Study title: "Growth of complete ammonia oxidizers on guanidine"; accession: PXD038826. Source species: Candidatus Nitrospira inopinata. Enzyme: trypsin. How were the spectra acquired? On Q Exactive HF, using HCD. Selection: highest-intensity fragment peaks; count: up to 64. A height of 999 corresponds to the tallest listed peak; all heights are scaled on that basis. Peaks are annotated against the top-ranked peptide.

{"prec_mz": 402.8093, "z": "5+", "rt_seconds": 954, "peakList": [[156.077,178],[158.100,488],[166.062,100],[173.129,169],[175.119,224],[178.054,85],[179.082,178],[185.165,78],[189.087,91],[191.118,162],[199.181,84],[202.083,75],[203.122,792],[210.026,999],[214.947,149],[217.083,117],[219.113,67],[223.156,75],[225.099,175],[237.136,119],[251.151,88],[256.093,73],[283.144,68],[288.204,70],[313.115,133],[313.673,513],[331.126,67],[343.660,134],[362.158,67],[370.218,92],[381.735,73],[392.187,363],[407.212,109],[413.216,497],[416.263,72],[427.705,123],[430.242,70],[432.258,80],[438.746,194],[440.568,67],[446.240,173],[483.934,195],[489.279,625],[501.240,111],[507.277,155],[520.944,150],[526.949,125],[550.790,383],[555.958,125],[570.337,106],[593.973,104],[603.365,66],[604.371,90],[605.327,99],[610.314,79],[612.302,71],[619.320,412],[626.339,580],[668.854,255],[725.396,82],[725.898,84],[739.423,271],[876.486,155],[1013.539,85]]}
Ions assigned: {"175.119": "y1 +R", "288.204": "y2 +I", "432.258": "y4 +GS", "489.279": "y5 +G", "626.339": "y6 +H", "313.673": "y6++", "739.423": "y7 +L", "370.218": "y7++", "876.486": "y8 +H", "438.746": "y8++", "1013.539": "y9 +H", "507.277": "y9++", "550.790": "y10++ +S", "619.320": "y11++ +H", "413.216": "y11+++", "668.854": "y12++ +V", "446.240": "y12+++", "725.396": "y13++ +I", "483.934": "y13+++", "526.949": "y14+++ +E", "555.958": "y15+++ +S", "593.973": "y17+++ +GG", "610.314": "y11-H2O++", "203.122": "a2", "189.087": "int SE-CO", "202.083": "int GGS", "217.083": "int SE", "223.156": "int HL-CO", "225.099": "int HS", "237.136": "int VH", "251.151": "int HL", "331.126": "int GGSE", "362.158": "int HSH", "725.898": "y13++ isotope"}
First choice: MVGGSEIVHSHHLHGGSIR (0.99)
Molecular formula: C85H136N30O25S | Calculated mass: 2009.0014 Da | Matched intensity: 61% | Bond coverage: 15 of 18 | Organism: Candidatus Nitrospira | Measured neutral mass: 2009.010 Da | Residues whose order the peaks leave open: M1-V2, G16-S17